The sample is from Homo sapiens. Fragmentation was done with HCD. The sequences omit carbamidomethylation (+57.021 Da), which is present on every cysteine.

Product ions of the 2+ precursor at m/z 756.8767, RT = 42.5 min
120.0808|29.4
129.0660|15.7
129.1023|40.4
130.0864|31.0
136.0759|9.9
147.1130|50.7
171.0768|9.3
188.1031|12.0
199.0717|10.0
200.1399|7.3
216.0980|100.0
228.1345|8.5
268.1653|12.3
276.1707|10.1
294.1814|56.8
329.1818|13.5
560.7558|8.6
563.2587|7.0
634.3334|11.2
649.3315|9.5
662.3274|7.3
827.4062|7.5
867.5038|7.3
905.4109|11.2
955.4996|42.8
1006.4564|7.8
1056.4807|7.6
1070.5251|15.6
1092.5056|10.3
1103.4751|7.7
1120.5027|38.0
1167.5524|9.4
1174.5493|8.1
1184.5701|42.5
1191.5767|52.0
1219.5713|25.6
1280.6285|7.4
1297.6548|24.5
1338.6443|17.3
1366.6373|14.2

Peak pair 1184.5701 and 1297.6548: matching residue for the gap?
Observed 113.0847, residue mass 113.0841, matched to leucine or isoleucine (L/I).

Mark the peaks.
147.11	y1 +K
294.18	y2 +F
955.50	y7
1070.53	y8 +D
1184.57	y9 +N
1297.65	y10 +L
649.33	y10++
216.10	b2 +TN
329.18	b3 +L
1006.46	b8
1120.50	b9 +N
560.76	b9++
1219.57	b10 +V
1366.64	b11 +F
129.10	y1-H2O
130.09	y1-NH3
276.17	y2-H2O
1167.55	y9-NH3
1280.63	y10-NH3
199.07	b2-NH3
1103.48	b9-NH3
188.10	a2
1092.51	a9
1191.58	a10
1338.64	a11
200.14	internal-NL-CO
228.13	internal-NL
563.26	internal-YREN
120.08	Imm-F
136.08	Imm-Y

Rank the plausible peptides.
TNLNDYRENVFK, 99%

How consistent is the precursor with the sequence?
Referenced to the computed m/z of 756.8757, the error is +1.3 ppm.

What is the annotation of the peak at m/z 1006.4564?
m/z 1006.4564, ion b8, the first 8 residues (TNLNDYRE), charge 1+.